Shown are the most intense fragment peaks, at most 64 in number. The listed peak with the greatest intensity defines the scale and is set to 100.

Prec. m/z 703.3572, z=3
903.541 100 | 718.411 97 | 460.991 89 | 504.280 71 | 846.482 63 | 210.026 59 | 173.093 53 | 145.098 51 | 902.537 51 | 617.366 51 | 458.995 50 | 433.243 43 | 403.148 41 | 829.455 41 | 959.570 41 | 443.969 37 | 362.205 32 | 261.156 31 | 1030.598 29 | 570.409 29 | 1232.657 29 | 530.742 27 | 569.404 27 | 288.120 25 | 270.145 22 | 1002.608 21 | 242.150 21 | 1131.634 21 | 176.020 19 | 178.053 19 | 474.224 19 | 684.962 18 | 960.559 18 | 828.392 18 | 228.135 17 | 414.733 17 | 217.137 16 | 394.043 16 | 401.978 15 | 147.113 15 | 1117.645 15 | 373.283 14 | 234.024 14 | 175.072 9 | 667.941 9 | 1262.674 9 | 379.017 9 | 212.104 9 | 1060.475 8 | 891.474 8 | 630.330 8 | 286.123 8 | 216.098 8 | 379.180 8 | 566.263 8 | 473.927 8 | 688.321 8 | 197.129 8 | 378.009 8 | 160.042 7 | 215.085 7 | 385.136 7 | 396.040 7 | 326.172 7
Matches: {"SSINTNASAMTALQTLAATNK": 0.99}
Monoisotopic mass: 2107.0579 Da
Precursor mass error: -3.9 ppm
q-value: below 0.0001
Precursor neutral mass: 2107.050 Da
Residues the ladder does not order: I3-A7, S8-A9
Annotation:
903.541 100 "?" | 718.411 97 "y7" | 460.991 89 "?" | 504.280 71 "y5" | 846.482 63 "y8" | 210.026 59 "?" | 173.093 53 "y3-NH3^2+" | 145.098 51 "?" | 902.537 51 "?" | 617.366 51 "y6" | 458.995 50 "?" | 433.243 43 "y4" | 403.148 41 "?" | 829.455 41 "y8-NH3" | 959.570 41 "y9" | 443.969 37 "?" | 362.205 32 "y3" | 261.156 31 "y2" | 1030.598 29 "y10" | 570.409 29 "?" | 1232.657 29 "?" | 530.742 27 "?" | 569.404 27 "?" | 288.120 25 "?" | 270.145 22 "b3-H2O" | 1002.608 21 "?" | 242.150 21 "LQ internal" | 1131.634 21 "y11" | 176.020 19 "?" | 178.053 19 "?" | 474.224 19 "?" | 684.962 18 "?" | 960.559 18 "?" | 828.392 18 "b9-H2O" | 228.135 17 "IN internal" | 414.733 17 "y8-H2O^2+" | 217.137 16 "?" | 394.043 16 "?" | 401.978 15 "?" | 147.113 15 "y1" | 1117.645 15 "?" | 373.283 14 "?" | 234.024 14 "?" | 175.072 9 "b2" | 667.941 9 "?" | 1262.674 9 "y12" | 379.017 9 "?" | 212.104 9 "?" | 1060.475 8 "b11-H2O" | 891.474 8 "?" | 630.330 8 "?" | 286.123 8 "?" | 216.098 8 "NT internal" | 379.180 8 "?" | 566.263 8 "?" | 473.927 8 "?" | 688.321 8 "b7" | 197.129 8 "?" | 378.009 8 "?" | 160.042 7 "?" | 215.085 7 "?" | 385.136 7 "?" | 396.040 7 "?" | 326.172 7 "?"
Apparently also in the isolation window: TADDVGFEPVLLK, 2+, precursor 702.37. Ions: b3 = 288.120 | y3 = 373.283 | b4 = 403.148 | y5 = 569.404 | y8 = 902.537

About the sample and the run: The digest was prepared with trypsin. Measurements were performed with Q Exactive as the instrument.